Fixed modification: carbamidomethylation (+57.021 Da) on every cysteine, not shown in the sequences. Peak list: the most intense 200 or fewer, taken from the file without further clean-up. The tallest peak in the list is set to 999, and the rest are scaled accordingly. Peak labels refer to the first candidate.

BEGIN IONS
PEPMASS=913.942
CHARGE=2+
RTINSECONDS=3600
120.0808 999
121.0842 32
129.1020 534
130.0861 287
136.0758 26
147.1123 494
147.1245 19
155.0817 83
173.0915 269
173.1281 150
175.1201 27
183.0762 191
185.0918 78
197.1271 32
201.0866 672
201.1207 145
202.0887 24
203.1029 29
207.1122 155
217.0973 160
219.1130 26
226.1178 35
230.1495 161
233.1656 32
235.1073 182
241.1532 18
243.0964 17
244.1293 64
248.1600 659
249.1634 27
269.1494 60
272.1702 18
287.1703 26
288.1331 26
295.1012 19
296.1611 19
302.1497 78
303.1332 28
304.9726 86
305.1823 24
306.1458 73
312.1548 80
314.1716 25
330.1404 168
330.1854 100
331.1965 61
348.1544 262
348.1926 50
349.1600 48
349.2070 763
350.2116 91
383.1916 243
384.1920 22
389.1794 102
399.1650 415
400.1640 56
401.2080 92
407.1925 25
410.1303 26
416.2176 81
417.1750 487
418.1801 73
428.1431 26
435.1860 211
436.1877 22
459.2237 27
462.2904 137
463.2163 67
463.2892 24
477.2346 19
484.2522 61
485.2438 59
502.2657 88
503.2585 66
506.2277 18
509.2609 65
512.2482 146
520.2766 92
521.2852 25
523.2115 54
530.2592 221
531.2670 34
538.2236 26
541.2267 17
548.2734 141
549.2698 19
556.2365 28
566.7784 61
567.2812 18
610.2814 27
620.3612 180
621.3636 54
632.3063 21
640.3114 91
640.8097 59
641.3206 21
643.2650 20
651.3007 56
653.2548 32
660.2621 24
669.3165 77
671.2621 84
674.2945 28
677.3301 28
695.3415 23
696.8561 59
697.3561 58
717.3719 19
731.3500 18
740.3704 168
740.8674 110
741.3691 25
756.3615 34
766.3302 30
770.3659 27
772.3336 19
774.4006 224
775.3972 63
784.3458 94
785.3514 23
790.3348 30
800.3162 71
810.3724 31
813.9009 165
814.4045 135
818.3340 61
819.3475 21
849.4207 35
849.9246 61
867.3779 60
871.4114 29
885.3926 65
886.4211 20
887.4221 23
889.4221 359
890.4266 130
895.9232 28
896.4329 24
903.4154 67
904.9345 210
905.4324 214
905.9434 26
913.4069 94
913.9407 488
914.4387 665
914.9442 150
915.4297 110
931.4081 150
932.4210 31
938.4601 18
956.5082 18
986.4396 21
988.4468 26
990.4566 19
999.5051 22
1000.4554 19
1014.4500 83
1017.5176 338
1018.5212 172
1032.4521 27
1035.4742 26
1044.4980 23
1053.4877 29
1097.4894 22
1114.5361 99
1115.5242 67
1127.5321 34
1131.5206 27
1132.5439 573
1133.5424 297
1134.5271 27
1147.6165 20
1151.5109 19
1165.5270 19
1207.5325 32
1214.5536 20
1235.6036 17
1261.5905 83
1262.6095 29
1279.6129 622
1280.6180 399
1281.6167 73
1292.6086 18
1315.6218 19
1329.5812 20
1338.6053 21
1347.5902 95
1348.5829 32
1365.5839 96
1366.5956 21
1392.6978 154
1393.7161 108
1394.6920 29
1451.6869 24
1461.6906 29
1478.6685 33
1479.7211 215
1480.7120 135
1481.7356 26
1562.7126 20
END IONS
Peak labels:
m/z 147.1123: y1+ +K
m/z 248.1600: y2+ +T
m/z 349.2070: y3+ +T
m/z 462.2904: y4+ +I
m/z 620.3612: y6+ +GT
m/z 717.3719: y7+ +D(-h2o)
m/z 774.4006: y8+ +G
m/z 889.4221: y9+ +D
m/z 1017.5176: y10+ +K
m/z 509.2609: y10++
m/z 1132.5439: y11+ +D
m/z 566.7784: y11++
m/z 1279.6129: y12+ +F
m/z 640.3114: y12++
m/z 1392.6978: y13+ +L
m/z 696.8561: y13++
m/z 1479.7211: y14+ +S
m/z 740.3704: y14++
m/z 813.9009: y15++ +F
m/z 849.4207: y16++ +A
m/z 201.0866: b2+ +EA
m/z 348.1544: b3+ +F
m/z 435.1860: b4+ +S
m/z 548.2734: b5+ +L
m/z 695.3415: b6+ +F
m/z 810.3724: b7+ +D
m/z 938.4601: b8+ +K
m/z 1053.4877: b9+ +D
m/z 1207.5325: b11+ +GD(-h2o)
m/z 1365.5839: b13+ +GT
m/z 1478.6685: b14+ +I
m/z 129.1020: y1-H2O+
m/z 130.0861: y1-NH3+
m/z 230.1495: y2-H2O+
m/z 331.1965: y3-H2O+
m/z 871.4114: y9-H2O+
m/z 999.5051: y10-H2O+
m/z 1114.5361: y11-H2O+
m/z 1115.5242: y11-NH3+
m/z 1261.5905: y12-H2O+
m/z 183.0762: b2-H2O+
m/z 330.1404: b3-H2O+
m/z 417.1750: b4-H2O+
m/z 530.2592: b5-H2O+
m/z 677.3301: b6-H2O+
m/z 1035.4742: b9-H2O+
m/z 1347.5902: b13-H2O+
m/z 674.2945: b13-H2O++
m/z 1562.7126: b15-NH3+
m/z 173.0915: a2+
m/z 407.1925: a4+
m/z 520.2766: a5+
m/z 904.9345: prec-H2O++
m/z 913.9407: prec++
m/z 173.1281: int. SL-CO
m/z 185.0918: int. TT-H2O
m/z 201.1207: int. SL
m/z 203.1029: int. TT
m/z 207.1122: int. FS-CO
m/z 217.0973: int. FS-H2O
m/z 219.1130: int. AF
m/z 235.1073: int. FS
m/z 244.1293: int. DK
m/z 288.1331: int. AFS-H2O
m/z 306.1458: int. AFS
m/z 348.1926: int. FSL
m/z 463.2163: int. SLFD
m/z 120.0808: Imm-F
m/z 121.0842: Imm-F isotope
m/z 202.0887: b2+ isotope
m/z 249.1634: y2+ isotope
m/z 349.1600: b3+ isotope
m/z 350.2116: y3+ isotope
m/z 418.1801: b4-H2O+ isotope
m/z 436.1877: b4+ isotope
m/z 463.2892: y4+ isotope
m/z 531.2670: b5-H2O+ isotope
m/z 567.2812: y11++ isotope
m/z 621.3636: y6+ isotope
m/z 640.8097: y12++ isotope
m/z 697.3561: y13++ isotope
m/z 740.8674: y14++ isotope
m/z 741.3691: y14++ 2nd isotope
m/z 775.3972: y8+ isotope
m/z 814.4045: y15++ isotope
m/z 849.9246: y16++ isotope
m/z 890.4266: y9+ isotope
m/z 905.4324: prec-H2O++ isotope
m/z 914.4387: prec++ isotope
m/z 914.9442: prec++ 2nd isotope
m/z 1018.5212: y10+ isotope
m/z 1133.5424: y11+ isotope
m/z 1280.6180: y12+ isotope
m/z 1281.6167: y12+ 2nd isotope
m/z 1348.5829: b13-H2O+ isotope
m/z 1366.5956: b13+ isotope
m/z 1480.7120: y14+ isotope
Candidate peptides:
* EAFSLFDKDGD(-h2o)GTITTK (fairly high)
Modifications: dehydration on D11; Molecular formula: C81H123N19O29; Explained intensity: 77%; Precursor neutral mass: 1825.869 Da; Residues the ladder does not order: G12-T13

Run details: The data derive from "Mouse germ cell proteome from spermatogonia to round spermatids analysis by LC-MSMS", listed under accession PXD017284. The sample was obtained from Mus musculus. Recorded for this sample: material: male germ cells; time: round spermatids; fraction: fraction 1. Proteins were subjected to digestion with trypsin. Note that the data were acquired on Q Exactive HF with HCD fragmentation.